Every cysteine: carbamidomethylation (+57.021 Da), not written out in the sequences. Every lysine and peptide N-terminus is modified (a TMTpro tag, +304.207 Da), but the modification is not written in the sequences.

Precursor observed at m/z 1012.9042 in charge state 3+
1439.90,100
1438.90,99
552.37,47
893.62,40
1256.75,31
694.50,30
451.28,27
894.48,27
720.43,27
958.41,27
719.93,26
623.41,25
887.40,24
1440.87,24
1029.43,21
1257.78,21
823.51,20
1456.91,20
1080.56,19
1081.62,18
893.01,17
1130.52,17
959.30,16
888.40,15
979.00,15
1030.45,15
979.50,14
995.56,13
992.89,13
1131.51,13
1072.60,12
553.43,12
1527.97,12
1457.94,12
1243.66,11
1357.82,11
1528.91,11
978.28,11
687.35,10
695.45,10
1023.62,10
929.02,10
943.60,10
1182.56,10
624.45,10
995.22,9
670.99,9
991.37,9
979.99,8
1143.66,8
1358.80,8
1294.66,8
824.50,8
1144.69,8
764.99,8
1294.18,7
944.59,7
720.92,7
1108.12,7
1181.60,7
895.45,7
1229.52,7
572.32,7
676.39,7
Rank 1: AIIELVEALTVAQEATGEAEAATK
Est. probability: 99%
Chemical formula: C121[13C]14H228N28[15N]4O45 | Calculated monoisotopic mass: 3035.6887 Da | Precursor mass error: +0.7 ppm | Cleavages seen: 16 of 23 | Neutral mass: 3035.691 Da
Identified fragments:
m/z 451.28: y1
m/z 552.37: y2
m/z 623.41: y3
m/z 694.50: y4
m/z 823.51: y5
m/z 894.48: y6
m/z 1023.62: y7
m/z 1080.56: y8
m/z 1181.60: y9
m/z 943.60: b6
m/z 1143.66: b8
m/z 572.32: b8(2+)
m/z 1256.75: b9
m/z 1357.82: b10
m/z 1456.91: b11
m/z 1527.97: b12
m/z 893.01: b14(2+)
m/z 929.02: b15(2+)
m/z 979.00: b16(2+)
m/z 1243.66: b22(2+)
m/z 1294.18: b23(2+)
m/z 676.39: y4-18
m/z 1438.90: b11-18
m/z 553.43: y2 13C
m/z 624.45: y3 13C
m/z 695.45: y4 13C
m/z 824.50: y5 13C
m/z 895.45: y6 13C
m/z 944.59: b6 13C
m/z 1257.78: b9 13C
m/z 1358.80: b10 13C
m/z 1457.94: b11 13C
m/z 1528.91: b12 13C

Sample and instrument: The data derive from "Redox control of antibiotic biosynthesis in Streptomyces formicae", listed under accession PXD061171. Taxon: Streptomyces formicae. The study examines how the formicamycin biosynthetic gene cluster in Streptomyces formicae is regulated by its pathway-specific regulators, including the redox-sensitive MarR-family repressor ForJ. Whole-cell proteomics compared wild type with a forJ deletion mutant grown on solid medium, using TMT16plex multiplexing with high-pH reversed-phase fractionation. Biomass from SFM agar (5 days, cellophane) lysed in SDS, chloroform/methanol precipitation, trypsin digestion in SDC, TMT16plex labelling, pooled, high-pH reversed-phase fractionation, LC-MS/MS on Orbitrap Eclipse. Recorded for this sample: material: whole-cell biomass; medium: SFM agar; time: 5 days growth. Enzymatic digestion was performed using trypsin. Note that the data were acquired on Orbitrap Eclipse with CID fragmentation. Fragment tolerance: 0.5 m/z.